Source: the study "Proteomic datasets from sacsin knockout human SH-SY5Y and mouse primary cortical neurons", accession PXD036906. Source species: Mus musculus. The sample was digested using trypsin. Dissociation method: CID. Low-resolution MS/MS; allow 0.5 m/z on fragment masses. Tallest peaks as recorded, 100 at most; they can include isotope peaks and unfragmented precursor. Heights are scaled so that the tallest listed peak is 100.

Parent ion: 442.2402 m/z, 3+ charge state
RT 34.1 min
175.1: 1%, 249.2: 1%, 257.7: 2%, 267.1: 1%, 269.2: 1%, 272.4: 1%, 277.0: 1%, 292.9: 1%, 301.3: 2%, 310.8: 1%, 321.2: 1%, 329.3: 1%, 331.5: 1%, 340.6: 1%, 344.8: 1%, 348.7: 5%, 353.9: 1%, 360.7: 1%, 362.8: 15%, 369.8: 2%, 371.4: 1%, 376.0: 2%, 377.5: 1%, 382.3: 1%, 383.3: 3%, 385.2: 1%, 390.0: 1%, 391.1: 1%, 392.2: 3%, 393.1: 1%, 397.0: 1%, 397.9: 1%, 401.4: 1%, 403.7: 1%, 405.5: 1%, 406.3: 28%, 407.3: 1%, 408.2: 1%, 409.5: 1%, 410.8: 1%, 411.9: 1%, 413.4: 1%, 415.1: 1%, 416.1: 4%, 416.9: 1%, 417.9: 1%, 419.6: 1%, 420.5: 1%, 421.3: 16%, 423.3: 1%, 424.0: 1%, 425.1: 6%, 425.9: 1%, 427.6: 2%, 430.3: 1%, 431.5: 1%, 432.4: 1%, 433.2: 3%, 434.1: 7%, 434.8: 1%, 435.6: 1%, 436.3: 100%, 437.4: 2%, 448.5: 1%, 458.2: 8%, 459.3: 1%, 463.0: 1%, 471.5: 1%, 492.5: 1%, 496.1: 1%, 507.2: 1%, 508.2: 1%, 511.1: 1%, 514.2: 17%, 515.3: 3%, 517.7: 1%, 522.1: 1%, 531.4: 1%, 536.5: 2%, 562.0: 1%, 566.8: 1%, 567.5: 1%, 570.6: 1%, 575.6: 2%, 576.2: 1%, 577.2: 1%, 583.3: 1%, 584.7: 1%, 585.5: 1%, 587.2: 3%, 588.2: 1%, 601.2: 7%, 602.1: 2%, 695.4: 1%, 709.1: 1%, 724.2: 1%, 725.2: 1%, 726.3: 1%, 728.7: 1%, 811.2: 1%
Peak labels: 514.2: y4 | 601.2: y5 +S | 434.1: y7^2 +EH | 458.2: b2 +(+229.16)-VE | 587.2: b3 +E | 362.8: b4^2 +H | 406.3: b5^2 +S | 425.1: y7-18^2 | 436.3: parent-18^3 | 459.3: b2 iso1 | 515.3: y4 iso1 | 588.2: b3 iso1 | 602.1: y5 iso1
Putative peptide: (+229.16)-VEEHSPLER, confident, 99%
Mods: a TMT 6/10/11-plex tag on the N-terminus
Chemical formula: C54[13C]4H94N15[15N]O19
Calculated monoisotopic mass: 1323.6986 Da
Precursor error: +0.2 ppm
Matched intensity: 69%
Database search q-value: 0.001